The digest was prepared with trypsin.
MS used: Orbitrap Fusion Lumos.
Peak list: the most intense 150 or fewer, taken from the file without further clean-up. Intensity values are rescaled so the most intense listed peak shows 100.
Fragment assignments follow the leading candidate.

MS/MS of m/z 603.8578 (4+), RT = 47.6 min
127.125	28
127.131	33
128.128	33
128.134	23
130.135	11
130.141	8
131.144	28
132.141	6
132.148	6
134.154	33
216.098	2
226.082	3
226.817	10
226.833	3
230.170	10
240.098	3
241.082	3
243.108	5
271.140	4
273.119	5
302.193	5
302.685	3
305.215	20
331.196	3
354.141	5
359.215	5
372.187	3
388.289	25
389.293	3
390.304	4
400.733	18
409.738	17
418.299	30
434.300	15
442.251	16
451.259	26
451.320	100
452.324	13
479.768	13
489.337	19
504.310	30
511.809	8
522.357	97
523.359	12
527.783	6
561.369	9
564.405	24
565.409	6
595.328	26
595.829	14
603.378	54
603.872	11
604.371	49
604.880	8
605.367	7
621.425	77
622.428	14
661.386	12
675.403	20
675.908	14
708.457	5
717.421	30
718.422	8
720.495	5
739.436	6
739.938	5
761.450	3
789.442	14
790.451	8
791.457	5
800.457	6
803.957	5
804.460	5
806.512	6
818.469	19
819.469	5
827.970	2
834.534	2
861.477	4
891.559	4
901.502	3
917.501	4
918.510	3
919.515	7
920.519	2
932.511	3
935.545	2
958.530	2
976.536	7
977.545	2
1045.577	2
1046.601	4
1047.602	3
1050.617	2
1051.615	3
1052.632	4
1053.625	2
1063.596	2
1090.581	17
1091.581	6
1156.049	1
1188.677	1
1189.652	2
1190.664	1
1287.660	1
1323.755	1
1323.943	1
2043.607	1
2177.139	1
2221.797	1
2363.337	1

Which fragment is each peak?
y1 (451.320); y2 (564.405); y4 (806.512); y5 (935.545); b1 (418.299); b2 (489.337); b4 (661.386); b5 (789.442); b6 (917.501); b7++ (675.403); b8++ (739.436); b9++ (803.957); a1 (390.304); a5 (761.450); int. K(tmtpro)QEN (804.460); whole tag (305.215); reporter (127.125); reporter (127.131); reporter (128.128); reporter (128.134); reporter (130.135); reporter (130.141); reporter (131.144); reporter (132.141); reporter (132.148); reporter (134.154); y1 M+1 (452.324); y2 M+1 (565.409); b7++ M+1 (675.908); b8++ M+1 (739.938); b5 M+1 (790.451); b5 M+2 (791.457); b6 M+1 (918.510)

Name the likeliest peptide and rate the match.
(tmtpro)-IADGQQK(tmtpro)QENQIK(tmtpro) (confident, 99%)
Another precursor seems to contribute: (tmtpro)-QAVNTTGNVVAK(tmtpro) (3+), giving b2 (504.310); y2 (522.357); b3 (603.378); y3 (621.425); b4 (717.421); y4 (720.495); b5 (818.469); y5 (834.534); y6 (891.559); b6 (919.515); b7 (976.536); b8 (1090.581); b9 (1189.652)